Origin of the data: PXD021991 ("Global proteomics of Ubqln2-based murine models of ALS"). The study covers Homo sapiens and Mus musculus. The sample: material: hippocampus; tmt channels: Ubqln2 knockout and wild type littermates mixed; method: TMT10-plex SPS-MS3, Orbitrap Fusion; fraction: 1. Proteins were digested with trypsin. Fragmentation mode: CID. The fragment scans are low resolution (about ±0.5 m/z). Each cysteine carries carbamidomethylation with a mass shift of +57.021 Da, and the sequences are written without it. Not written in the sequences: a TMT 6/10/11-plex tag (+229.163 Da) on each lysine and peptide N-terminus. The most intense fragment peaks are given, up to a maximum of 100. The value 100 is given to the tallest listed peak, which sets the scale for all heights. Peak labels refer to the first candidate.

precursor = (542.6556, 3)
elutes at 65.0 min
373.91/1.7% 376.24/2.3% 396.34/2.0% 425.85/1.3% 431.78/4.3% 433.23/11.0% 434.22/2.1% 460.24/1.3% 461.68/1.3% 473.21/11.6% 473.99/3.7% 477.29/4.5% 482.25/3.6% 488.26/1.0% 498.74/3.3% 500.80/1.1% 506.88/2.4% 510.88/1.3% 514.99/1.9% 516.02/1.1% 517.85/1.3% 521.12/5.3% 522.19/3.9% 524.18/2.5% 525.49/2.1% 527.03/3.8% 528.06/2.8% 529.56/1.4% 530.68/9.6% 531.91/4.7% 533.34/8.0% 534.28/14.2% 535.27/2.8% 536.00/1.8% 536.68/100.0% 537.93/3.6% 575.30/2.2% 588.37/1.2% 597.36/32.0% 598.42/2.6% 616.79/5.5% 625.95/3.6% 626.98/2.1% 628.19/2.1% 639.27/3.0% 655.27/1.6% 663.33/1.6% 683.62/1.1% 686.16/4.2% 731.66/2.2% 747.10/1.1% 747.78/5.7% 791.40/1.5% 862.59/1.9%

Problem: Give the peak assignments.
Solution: 376.24 = y1, 433.23 = y2, 534.28 = y3, 597.36 = b9^2, 473.21 = b7-H2O^2, 536.68 = parent-H2O^3, 434.22 = y2 isotope, 535.27 = y3 isotope

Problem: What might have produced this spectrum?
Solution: ATILYATETGK - 0.99

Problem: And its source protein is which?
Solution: Nitric oxide synthase 1 (NOS1, P29475, Homo sapiens), residues 760 to 770 (shared; other genes: 1).

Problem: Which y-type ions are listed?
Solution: y1, y2 and y3.

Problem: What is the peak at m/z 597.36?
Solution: The signal at m/z 597.36 corresponds to b9^2, namely the first 9 residues (ATILYATET), charge 2+.